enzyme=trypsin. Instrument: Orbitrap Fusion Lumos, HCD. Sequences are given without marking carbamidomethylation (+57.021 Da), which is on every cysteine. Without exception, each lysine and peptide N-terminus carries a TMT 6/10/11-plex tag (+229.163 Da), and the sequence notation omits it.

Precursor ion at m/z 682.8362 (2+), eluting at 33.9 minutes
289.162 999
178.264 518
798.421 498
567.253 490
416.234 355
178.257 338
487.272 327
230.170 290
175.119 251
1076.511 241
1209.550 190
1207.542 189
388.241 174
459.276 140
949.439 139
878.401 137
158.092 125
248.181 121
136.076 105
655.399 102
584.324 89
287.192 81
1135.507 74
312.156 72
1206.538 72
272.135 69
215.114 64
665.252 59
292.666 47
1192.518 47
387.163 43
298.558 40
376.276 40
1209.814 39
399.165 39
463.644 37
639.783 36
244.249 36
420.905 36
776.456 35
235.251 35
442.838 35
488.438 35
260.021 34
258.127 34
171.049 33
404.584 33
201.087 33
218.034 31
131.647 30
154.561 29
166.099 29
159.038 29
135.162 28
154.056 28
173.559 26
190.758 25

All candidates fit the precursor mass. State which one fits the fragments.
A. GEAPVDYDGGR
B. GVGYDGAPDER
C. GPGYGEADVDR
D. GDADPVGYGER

A, GEAPVDYDGGR. Compare the matched b and y ions: 11 for A, 2 for B, 2 for C and 2 for D.

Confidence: 0.99
Annotated peaks:
136.08,Imm-Y
158.09,y1-NH3
175.12,y1
201.09,internal EA
215.11,y2-NH3
230.17,cleaved tag
272.14,y3-NH3
287.19,b1
289.16,y3
312.16,internal PVD
387.16,y4-NH3
388.24,a2
416.23,b2
459.28,a3
487.27,b3
567.25,y5
584.32,b4
665.25,y6-NH3
798.42,b6
878.40,y8
949.44,y9
1076.51,b8